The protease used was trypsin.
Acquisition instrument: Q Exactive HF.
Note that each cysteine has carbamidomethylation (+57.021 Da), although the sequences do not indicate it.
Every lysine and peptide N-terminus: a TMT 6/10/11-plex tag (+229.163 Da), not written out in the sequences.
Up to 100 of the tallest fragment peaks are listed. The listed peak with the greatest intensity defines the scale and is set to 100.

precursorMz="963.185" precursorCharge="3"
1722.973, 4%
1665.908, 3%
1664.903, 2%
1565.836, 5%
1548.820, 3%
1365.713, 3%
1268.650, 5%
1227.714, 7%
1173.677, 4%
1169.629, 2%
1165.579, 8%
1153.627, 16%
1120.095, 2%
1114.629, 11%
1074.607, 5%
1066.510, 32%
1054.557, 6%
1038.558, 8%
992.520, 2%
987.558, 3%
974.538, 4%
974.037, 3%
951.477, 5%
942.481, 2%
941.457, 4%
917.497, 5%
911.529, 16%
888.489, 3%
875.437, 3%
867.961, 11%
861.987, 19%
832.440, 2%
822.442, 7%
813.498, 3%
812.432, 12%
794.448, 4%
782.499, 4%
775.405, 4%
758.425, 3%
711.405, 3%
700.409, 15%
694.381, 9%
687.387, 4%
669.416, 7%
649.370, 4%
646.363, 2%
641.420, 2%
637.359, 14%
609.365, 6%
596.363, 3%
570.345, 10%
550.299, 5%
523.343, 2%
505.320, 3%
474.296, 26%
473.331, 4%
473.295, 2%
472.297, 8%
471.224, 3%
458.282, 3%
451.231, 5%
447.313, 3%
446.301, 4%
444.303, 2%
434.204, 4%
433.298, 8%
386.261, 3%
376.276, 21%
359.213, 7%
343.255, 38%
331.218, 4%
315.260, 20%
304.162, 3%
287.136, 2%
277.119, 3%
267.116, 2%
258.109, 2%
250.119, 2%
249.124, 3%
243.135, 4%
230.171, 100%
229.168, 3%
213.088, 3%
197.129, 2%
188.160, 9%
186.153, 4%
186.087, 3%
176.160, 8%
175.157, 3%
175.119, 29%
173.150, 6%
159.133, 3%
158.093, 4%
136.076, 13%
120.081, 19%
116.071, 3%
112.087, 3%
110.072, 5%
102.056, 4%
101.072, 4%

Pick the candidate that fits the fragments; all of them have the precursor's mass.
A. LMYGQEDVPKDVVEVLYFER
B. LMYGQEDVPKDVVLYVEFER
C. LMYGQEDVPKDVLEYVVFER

Option C: LMYGQEDVPKDVLEYVVFER. Matching b and y ions: 19 for A, 19 for B and 26 for C.

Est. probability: 0.99
Peaks accounted for:
101.07 immonium Q
102.06 immonium E
112.09 immonium R-NH3
120.08 immonium F
136.08 immonium Y
158.09 y(1)-NH3
175.12 y(1)
186.09 internal GQ
197.13 internal VP
230.17 cleaved tag
243.14 internal LE
249.12 internal FE-CO
258.11 internal QE
277.12 internal FE
287.14 y(2)-NH3
304.16 y(2)
315.26 a(1)
343.26 b(1)
434.20 y(3)-NH3
446.30 a(2)
451.23 y(3)
473.30 internal KD
474.30 b(2)
550.30 y(4)
570.35 internal PKD
609.37 a(3)
637.36 b(3)
649.37 y(5)
669.42 internal DVPK
694.38 b(4)
782.50 internal PKDVL
794.45 a(5)
812.43 y(6)
822.44 b(5)
861.99 y(12)++
867.96 b(11)++
911.53 y(13)++
917.50 b(12)++
951.48 b(6)
974.04 b(13)++
974.54 b(13)++ isotope
1038.56 b(14)++
1054.56 y(8)
1066.51 b(7)
1120.10 b(15)++
1153.63 y(9)
1165.58 b(8)
1169.63 b(16)++
1268.65 y(10)
1722.97 y(12)
Further peaks fit a co-eluting peptide: ELIDLPPFEIVTGVR (2+, m/z 964.06): b(2) 472.30, b(4) 700.41, b(5) 813.50, y(10) 1114.63, y(11) 1227.71